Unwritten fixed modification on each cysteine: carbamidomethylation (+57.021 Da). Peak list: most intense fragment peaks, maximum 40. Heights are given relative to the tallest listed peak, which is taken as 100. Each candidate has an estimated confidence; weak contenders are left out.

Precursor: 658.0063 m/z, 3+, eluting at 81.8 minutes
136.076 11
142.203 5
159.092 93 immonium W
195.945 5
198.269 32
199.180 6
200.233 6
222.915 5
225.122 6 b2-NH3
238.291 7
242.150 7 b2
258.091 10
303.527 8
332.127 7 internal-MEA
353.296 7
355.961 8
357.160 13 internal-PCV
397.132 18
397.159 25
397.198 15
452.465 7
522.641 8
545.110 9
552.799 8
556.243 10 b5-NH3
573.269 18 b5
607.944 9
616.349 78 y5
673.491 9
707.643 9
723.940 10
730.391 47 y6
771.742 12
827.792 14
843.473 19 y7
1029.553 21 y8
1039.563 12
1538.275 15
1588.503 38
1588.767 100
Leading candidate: QIMEAIEQWINPCVLK - 0.90
Modifications: only the fixed ones; Elemental formula: C88H142N22O25S2; Precursor error: +0.6 ppm; Matched intensity: 43%; Bonds covered: 6 of 15; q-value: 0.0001; Protein match: Putative endophilin B1 (A0A3Q0KS21); Organism: Schistosoma mansoni; Observed mass: 1970.997 Da

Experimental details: organism=Schistosoma mansoni. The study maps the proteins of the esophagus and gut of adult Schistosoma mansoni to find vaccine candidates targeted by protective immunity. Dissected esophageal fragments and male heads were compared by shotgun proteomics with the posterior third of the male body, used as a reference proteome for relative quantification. Sample conditions: material: esophageal fragment; time: adult, 45 days after mouse infection. Proteins were subjected to digestion with trypsin.